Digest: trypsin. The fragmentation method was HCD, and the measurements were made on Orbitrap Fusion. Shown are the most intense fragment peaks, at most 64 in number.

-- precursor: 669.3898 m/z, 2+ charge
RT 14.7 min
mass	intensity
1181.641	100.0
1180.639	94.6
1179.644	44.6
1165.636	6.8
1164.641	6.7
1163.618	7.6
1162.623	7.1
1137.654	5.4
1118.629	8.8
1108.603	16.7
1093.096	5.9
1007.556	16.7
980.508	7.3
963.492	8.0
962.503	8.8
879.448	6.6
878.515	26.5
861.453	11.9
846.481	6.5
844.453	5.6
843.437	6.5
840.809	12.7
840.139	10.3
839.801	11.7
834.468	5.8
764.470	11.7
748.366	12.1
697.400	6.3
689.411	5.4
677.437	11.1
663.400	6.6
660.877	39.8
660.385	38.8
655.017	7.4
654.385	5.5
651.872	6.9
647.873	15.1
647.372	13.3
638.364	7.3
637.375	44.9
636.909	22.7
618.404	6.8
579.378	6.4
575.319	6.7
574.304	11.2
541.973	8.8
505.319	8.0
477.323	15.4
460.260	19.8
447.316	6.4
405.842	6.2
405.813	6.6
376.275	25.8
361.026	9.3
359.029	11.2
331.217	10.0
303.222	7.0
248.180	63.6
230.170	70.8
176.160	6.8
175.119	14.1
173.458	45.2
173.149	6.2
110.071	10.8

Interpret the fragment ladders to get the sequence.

Taking the precursor at m/z 669.3898 with its charge of 2+, we get a neutral mass of 1336.765 Da.

y-ion ladder, read starting at the C-terminus, from H2O plus a proton (19.018):
y1 376.275: +357.257 = K(+229.16)
y2 477.323: +101.048 = T
y4 677.437: +200.114 = a gap (could be L/I + S, or T + V, in either order)
y5 764.470: +87.033 = S
y6 878.515: +114.045 = N
y7 1007.556: +129.041 = E
Remainder from the last y ion to MH+: 330.22 = T with the terminal +229.16

Series: b; read from: N-terminus; start: a proton (1.007):
b1 331.217: +330.210 = T with the terminal +229.16
b2 460.260: +129.043 = E
b3 574.304: +114.044 = N
b5 748.366: +174.062 = maybe S + S
b6 861.453: +113.087 = L/I
b7 962.503: +101.050 = T
Last b ion to whole peptide (MH+, less water): 357.26 = K(+229.16)

Across the two ladders, b 748.366 to the complement of y 677.437: 87.02 = S

The matching sequence is [+229.1629]-TENSSLTK[+229.1629], which has a calculated mass of 1336.760 Da. Note that the steps do not separate L from I.

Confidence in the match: confident
Peak assignments:
y1+: 376.28
y2+: 477.32
y4+: 677.44
y5+: 764.47
y6+: 878.52
y7+: 1007.56
b1+: 331.22
b2+: 460.26
b3+: 574.30
b5+: 748.37
b6+: 861.45
b7+: 962.50
b6-H2O+: 843.44
a1+: 303.22
precursor-H2O++: 660.39
precursor-NH3++: 660.88
cleaved tag: 230.17